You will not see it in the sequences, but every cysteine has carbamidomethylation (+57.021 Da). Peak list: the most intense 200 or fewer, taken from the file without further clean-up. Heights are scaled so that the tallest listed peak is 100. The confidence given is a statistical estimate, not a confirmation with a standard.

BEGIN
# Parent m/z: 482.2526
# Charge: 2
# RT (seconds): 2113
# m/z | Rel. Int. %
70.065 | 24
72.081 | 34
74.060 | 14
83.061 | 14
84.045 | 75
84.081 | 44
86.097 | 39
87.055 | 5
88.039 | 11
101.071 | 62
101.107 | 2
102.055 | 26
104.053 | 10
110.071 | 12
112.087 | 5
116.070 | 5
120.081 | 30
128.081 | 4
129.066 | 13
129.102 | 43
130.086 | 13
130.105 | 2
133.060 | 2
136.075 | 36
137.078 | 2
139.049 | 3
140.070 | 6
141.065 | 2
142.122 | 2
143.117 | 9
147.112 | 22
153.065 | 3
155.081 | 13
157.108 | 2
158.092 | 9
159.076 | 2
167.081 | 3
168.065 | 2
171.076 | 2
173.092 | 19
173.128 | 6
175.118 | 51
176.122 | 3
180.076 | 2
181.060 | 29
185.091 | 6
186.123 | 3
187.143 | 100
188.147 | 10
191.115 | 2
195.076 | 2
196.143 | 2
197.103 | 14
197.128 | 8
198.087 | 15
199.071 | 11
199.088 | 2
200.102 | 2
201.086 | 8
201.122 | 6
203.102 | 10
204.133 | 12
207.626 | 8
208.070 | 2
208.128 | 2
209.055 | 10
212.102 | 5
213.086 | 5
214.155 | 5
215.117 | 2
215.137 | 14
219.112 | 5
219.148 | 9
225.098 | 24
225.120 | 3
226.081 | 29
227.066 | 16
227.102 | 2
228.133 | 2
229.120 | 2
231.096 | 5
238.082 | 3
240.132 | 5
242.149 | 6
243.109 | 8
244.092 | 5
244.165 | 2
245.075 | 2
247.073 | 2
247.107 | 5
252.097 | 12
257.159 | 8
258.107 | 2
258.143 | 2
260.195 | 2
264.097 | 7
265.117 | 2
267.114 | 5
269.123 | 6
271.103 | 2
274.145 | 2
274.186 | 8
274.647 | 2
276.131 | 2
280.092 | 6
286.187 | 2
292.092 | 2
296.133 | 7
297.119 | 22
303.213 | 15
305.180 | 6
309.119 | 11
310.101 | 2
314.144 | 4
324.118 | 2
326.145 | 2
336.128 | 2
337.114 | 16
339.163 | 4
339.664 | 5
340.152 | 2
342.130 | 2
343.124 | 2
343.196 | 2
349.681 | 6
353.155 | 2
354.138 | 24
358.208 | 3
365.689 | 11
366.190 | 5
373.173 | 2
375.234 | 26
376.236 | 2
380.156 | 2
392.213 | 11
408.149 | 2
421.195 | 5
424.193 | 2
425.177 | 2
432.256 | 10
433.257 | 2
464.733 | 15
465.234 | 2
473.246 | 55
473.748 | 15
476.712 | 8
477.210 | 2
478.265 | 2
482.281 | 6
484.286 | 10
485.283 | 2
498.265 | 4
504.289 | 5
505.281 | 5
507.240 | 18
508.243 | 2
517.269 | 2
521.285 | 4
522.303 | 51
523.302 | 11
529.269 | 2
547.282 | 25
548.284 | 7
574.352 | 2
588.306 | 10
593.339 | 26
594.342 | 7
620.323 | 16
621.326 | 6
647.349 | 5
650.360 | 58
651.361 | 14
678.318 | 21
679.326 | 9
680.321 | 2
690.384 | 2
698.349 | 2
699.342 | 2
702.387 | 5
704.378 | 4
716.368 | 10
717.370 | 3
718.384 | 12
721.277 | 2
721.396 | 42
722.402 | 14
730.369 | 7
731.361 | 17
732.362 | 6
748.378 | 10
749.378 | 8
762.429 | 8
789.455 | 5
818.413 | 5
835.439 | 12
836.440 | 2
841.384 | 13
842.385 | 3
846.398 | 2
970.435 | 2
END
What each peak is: 175.118 y1, 274.186 y2, 375.234 y3, 522.303 y4, 593.339 y5, 650.360 y6, 721.396 y7, 835.439 y8, 243.109 b2, 314.144 b3, 157.108 y1-H2O, 158.092 y1-NH3, 257.159 y2-NH3, 358.208 y3-NH3, 504.289 y4-H2O, 505.281 y4-NH3, 818.413 y8-NH3, 225.098 b2-H2O, 226.081 b2-NH3, 296.133 b3-H2O, 297.119 b3-NH3, 353.155 b4-H2O, 354.138 b4-NH3, 424.193 b5-H2O, 425.177 b5-NH3, 101.071 a1, 473.246 precursor-H2O²⁺, 200.102 int. AGA, 276.131 int. GAF, 72.081 immonium V, 74.060 immonium T, 84.045 immonium Q-NH3, 87.055 immonium N, 112.087 immonium R-NH3, 120.081 immonium F, 176.122 y1+i, 376.236 y3+i, 473.748 precursor-H2O²⁺+i, 523.302 y4+i, 594.342 y5+i, 651.361 y6+i, 722.402 y7+i, 836.440 y8+i
Sequence: QNAGAFTVR
Estimated probability: 0.99
Monoisotopic mass: 962.4934 Da
Mass error: -2.8 ppm
Matched intensity: 39%
Cleavages seen: 8 of 8
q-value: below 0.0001
Protein's organism: Mytilus edulis
Order not fixed by the main ion series: none

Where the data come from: This one is from Mytilus edulis. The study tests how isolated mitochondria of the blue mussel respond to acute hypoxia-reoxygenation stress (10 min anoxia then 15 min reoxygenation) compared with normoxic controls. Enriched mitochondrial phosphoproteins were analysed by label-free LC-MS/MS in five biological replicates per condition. Sample details: material: digestive gland mitochondria; extract: phosphoprotein enrichment; treatment: normoxic control. Proteins were proteolysed with trypsin. Source instrument: Q Exactive.